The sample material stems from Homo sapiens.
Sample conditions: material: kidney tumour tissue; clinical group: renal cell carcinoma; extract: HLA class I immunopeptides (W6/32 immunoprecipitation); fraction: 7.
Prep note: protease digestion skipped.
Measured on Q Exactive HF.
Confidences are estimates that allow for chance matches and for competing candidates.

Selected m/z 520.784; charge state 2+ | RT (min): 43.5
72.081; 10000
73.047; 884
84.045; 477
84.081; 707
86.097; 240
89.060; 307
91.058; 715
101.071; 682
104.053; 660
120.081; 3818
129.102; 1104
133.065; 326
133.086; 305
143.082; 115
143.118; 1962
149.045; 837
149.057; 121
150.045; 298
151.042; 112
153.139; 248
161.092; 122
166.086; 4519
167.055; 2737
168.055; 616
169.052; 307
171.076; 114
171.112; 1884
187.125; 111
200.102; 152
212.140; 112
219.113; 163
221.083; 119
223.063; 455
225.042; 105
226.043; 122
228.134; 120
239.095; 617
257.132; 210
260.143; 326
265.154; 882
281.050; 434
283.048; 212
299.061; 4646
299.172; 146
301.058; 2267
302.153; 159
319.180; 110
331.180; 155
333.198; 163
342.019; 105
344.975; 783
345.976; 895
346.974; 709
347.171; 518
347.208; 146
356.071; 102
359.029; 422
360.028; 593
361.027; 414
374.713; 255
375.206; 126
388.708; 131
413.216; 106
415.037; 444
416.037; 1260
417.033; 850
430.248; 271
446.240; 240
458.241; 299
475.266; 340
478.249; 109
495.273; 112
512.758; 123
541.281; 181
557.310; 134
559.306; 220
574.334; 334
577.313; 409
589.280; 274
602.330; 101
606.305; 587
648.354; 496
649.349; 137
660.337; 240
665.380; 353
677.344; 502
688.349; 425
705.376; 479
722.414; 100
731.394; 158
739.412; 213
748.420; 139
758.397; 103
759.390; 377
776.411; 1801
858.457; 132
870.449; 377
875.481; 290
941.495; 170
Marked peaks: {"72.081": "imm V", "84.045": "imm Q-NH3", "84.081": "imm K-NH3", "101.071": "imm Q", "104.053": "imm M", "120.081": "imm F", "143.118": "a2", "166.086": "y1", "171.112": "b2", "200.102": "internal-AQ", "219.113": "internal-FA", "228.134": "internal-QV", "260.143": "internal-MK", "265.154": "y2", "299.172": "internal-AQV", "302.153": "b3", "331.180": "internal-AMK", "347.171": "internal-FAQ", "347.208": "internal-KFA", "388.708": "b7²⁺", "413.216": "b4-NH3", "430.248": "b4", "446.240": "y4-H2O", "475.266": "internal-KFAQ", "478.249": "internal-AMKF", "559.306": "b5-H2O", "577.313": "b5", "648.354": "b6", "739.412": "y6", "748.420": "a7", "758.397": "b7-H2O", "759.390": "b7-NH3", "776.411": "b7", "858.457": "b8-NH3", "870.449": "y7", "875.481": "b8", "941.495": "y8"}
Best hit: VAMKFAQVF [confident]
Explained intensity: 52%
Bonds covered: 8 of 8
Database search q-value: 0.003
From protein: Sterol O-acyltransferase 1 (SOAT1, P35610)
Position in protein: 323-331
Precursor neutral mass: 1039.553 Da